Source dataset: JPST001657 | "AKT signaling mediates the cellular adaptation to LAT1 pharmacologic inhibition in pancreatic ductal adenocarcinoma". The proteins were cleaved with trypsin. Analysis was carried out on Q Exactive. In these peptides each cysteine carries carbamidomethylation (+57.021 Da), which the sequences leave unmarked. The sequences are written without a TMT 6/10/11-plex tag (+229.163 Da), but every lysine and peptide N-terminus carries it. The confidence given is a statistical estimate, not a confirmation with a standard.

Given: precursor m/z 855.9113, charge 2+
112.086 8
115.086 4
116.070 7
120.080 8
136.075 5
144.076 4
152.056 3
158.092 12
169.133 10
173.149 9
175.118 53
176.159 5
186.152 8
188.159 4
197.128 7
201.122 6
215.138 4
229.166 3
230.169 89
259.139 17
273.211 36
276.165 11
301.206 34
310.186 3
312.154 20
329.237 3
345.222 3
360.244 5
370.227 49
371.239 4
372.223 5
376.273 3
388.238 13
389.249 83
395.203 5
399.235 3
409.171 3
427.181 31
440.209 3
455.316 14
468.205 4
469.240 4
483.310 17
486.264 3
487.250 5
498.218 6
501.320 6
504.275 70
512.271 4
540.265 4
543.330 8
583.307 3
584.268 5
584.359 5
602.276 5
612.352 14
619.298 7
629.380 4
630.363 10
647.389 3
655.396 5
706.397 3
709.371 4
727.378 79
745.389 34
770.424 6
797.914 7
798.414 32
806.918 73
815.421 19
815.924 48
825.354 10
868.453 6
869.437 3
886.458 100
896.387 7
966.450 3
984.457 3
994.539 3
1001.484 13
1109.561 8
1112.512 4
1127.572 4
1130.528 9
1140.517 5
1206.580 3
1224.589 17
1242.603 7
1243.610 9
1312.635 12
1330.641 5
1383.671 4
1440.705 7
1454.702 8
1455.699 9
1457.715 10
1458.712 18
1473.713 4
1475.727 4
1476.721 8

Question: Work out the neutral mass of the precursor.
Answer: Computed: 1709.808 Da. Method: (m/z − 1.00728) × 2.

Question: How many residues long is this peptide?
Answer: 13 residues.

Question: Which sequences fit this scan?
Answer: AS(+79.97)LEDAPVDDLTR
Probability correct: 99%

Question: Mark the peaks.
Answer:
886.458 y8
230.169 intact tag
389.249 y3
727.378 b5-98
806.918 precursor-98^2+
504.275 y4
175.118 y1
370.227 b2-98
273.211 a1
301.206 b1
798.414 b6-98
427.181 PVDD internal
312.154 PVD internal
815.421 y7
1224.589 b10-98
259.139 y2-17
483.310 b3-98
612.352 b4-98
1001.484 y9
158.092 y1-17
1312.635 y12-98
276.165 y2
169.133 PV-28 internal
825.354 b5
1243.610 y11
1130.528 y10
112.086 imm(R-17)
1109.561 b9-98
896.387 b6
197.128 PV internal
619.298 y5
868.453 y8-18
487.250 y4-17
372.223 y3-17
602.276 y5-17
371.239 y3-18
1112.512 y10-18
468.205 b2
540.265 PVDDL internal
215.138 LT internal
486.264 y4-18
440.209 a2
984.457 y9-17
994.539 b8-98
869.437 y8-17